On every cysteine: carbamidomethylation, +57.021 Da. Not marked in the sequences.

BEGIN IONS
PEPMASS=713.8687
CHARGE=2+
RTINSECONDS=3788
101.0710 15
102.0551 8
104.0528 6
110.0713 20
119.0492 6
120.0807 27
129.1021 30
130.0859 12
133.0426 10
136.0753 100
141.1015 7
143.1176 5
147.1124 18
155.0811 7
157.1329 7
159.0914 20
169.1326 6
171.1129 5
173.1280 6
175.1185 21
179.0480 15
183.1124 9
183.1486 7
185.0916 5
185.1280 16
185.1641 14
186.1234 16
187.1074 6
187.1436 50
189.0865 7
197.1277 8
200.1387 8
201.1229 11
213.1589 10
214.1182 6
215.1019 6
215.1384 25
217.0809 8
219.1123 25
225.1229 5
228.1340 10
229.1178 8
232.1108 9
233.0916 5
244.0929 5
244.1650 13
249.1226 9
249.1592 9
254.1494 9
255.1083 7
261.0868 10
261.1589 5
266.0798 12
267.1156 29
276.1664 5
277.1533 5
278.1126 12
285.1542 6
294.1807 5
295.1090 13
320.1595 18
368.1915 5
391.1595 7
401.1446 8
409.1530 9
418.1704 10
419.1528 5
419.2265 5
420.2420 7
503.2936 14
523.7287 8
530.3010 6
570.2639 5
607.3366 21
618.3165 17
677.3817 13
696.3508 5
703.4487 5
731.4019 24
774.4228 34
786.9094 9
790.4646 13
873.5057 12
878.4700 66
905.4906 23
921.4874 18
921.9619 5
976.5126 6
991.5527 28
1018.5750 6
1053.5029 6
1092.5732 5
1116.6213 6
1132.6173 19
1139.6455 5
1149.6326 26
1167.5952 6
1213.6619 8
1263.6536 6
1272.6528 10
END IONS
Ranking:
1. YNGTIFLDNLTR [0.99]
Modified residues: none
Elemental formula: C64H99N17O20
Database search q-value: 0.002
Protein match: Fatty acid synthase (LOC116299530, A0A6P8IA68)
Precursor neutral mass: 1425.723 Da
Stretches of unproven order: G3-T4, N9-L10
Labelled peaks:
m/z 136.0753: immonium Y
m/z 878.4700: y7
m/z 991.5527: y8
m/z 120.0807: immonium F
m/z 1149.6326: y10
m/z 731.4019: y6
m/z 175.1185: y1
m/z 618.3165: y5
m/z 503.2936: y4
m/z 278.1126: b2
m/z 418.1704: b4-H2O
m/z 261.0868: b2-NH3
m/z 1263.6536: y11
m/z 419.2265: internal GTIF
m/z 419.1528: b4-NH3
m/z 276.1664: y2

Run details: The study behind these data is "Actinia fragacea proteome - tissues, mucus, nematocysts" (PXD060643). Material from Actinia fragacea was analysed. Conditions of this sample: material: nematocysts; extract: SDT buffer protein extract, trypsin digest. Enzyme: trypsin. The instrument in this experiment was Q Exactive HF.